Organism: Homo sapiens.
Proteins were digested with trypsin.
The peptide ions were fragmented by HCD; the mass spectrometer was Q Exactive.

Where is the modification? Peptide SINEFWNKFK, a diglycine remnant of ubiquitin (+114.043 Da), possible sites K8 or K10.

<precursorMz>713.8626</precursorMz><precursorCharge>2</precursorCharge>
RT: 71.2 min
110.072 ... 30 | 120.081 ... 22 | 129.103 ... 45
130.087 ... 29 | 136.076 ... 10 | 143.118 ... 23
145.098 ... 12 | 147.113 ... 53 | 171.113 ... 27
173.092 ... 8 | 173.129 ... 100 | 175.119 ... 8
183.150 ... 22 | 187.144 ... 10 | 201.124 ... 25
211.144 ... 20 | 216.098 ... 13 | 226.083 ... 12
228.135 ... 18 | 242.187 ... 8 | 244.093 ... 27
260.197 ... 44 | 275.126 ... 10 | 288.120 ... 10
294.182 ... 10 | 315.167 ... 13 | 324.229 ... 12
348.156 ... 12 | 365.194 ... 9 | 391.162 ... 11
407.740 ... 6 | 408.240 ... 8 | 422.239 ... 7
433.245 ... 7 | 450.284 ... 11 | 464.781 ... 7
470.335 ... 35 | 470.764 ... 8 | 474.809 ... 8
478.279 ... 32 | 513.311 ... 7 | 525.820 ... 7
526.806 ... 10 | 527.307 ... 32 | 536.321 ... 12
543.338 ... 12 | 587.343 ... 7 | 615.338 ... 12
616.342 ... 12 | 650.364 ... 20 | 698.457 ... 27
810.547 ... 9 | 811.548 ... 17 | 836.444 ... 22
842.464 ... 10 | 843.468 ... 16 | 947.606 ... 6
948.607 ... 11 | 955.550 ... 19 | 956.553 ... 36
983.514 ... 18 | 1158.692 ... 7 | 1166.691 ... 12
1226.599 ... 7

For y1 at 147.113 and y2 at 294.182, K8 gives a match and placement on K10 gives none. SINEFWNK(gg)FK, with K8 as the site.

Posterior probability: 99%
Fragment ions:
173.129 → a2
147.113 → y1
129.103 → y1-H2O
130.087 → y1-NH3
201.124 → b2
836.444 → y5
120.081 → imm. F
650.364 → y4
983.514 → y6
315.167 → b3
536.321 → y3
391.162 → internal NEF
294.182 → y2
1226.599 → y8
Probably co-isolated: GIGIHHGGLLPILK/2 at m/z 712.94, with b2 171.113, b3 228.135, y2 260.197, y4 470.335, b5 478.279, b6 615.338, y8 810.547, b9 842.464, y9 947.606, b10 955.550